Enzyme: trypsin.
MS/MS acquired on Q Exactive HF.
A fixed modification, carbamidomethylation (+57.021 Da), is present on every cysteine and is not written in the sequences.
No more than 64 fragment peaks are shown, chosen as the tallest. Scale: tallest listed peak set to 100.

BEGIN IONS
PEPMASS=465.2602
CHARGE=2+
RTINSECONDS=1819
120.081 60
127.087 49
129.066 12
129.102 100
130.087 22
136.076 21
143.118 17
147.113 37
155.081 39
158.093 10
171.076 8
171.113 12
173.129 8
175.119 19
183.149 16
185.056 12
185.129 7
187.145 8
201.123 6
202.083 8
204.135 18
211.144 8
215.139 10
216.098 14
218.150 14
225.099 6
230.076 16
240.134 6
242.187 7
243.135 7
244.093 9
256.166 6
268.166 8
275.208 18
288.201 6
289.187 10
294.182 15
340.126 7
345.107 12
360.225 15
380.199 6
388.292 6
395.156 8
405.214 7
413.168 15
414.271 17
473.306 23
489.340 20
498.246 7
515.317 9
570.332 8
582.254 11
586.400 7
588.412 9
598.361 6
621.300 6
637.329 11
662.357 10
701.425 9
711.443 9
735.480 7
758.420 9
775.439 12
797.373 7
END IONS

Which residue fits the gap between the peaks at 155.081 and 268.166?
The match is leucine or isoleucine (L/I): gap 113.085, residue mass 113.084.

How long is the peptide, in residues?
Residues: 9.

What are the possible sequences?
GPLM(+15.99)TPIGK
Posterior probability: 99%

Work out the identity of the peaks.
mz,ion
147.11,y1
204.14,y2
414.27,y4
515.32,y5
662.36,y6
775.44,y7
155.08,b2
268.17,b3
129.10,y1-18
130.09,y1-17
711.44,y7-64
758.42,y7-17
127.09,a2